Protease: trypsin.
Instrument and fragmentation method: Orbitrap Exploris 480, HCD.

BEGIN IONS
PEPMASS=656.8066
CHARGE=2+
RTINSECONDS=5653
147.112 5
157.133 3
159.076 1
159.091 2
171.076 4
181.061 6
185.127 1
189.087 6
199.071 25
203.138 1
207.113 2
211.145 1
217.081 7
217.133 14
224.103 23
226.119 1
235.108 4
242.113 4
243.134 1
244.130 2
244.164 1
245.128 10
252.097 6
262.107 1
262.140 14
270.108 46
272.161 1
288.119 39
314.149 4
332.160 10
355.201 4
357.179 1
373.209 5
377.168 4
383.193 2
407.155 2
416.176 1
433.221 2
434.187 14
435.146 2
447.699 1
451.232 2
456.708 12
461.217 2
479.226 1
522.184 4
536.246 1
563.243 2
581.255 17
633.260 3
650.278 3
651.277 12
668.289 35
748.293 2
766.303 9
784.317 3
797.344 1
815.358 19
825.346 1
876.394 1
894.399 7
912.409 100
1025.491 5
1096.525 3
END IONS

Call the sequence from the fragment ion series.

The 2+ precursor ion, m/z 656.8066, has neutral mass 1311.599 Da.

y series from the C-terminal end, starting value H2O + H+ (19.018):
y1 147.112: +128.094 = K
y2 262.140: +115.028 = D
y3 377.168: +115.028 = D
y4 434.187: +57.019 = G
y5 581.255: +147.068 = F
y6 668.289: +87.034 = S
y7 815.358: +147.069 = F
y8 912.409: +97.051 = P
y9 1025.491: +113.082 = L/I
y10 1096.525: +71.034 = A
Final y -> MH+: 216.08 = maybe D + T, or E + S; order not shown

b series, reading in from the N-terminus, initial value a proton (1.007):
b2 217.081: +216.074 = maybe D + T, or E + S; order not shown
b3 288.119: +71.038 = A

These singly charged ions give only part of the sequence: <gap 216.074>ALPFSFGDDK. L is written for L/I.

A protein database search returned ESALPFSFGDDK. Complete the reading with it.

Gap 216.074 -> ES (216.075)
The peptide's calculated mass is 1311.598 Da.

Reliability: almost certain, 99%
Assignments: 147.112 = y1 +K; 262.140 = y2 +D; 377.168 = y3 +D; 434.187 = y4 +G; 581.255 = y5 +F; 668.289 = y6 +S; 815.358 = y7 +F; 912.409 = y8 +P; 456.708 = y8^2; 1025.491 = y9 +L; 1096.525 = y10 +A; 217.081 = b2 +ES; 288.119 = b3 +A; 244.130 = y2-H2O; 416.176 = y4-H2O; 563.243 = y5-H2O; 650.278 = y6-H2O; 797.344 = y7-H2O; 894.399 = y8-H2O; 447.699 = y8-H2O^2; 199.071 = b2-H2O; 270.108 = b3-H2O; 383.193 = b4-H2O; 189.087 = a2; 157.133 = internal-AL-CO; 159.076 = internal-SA; 185.127 = internal-AL; 207.113 = internal-FS-CO; 211.145 = internal-LP; 217.133 = internal-PF-CO; 235.108 = internal-FS; 245.128 = internal-PF; 272.161 = internal-SAL; 314.149 = internal-PFS-H2O; 332.160 = internal-PFS; 407.155 = internal-SFGD; 479.226 = internal-PFSF; 536.246 = internal-PFSFG; 651.277 = internal-PFSFGD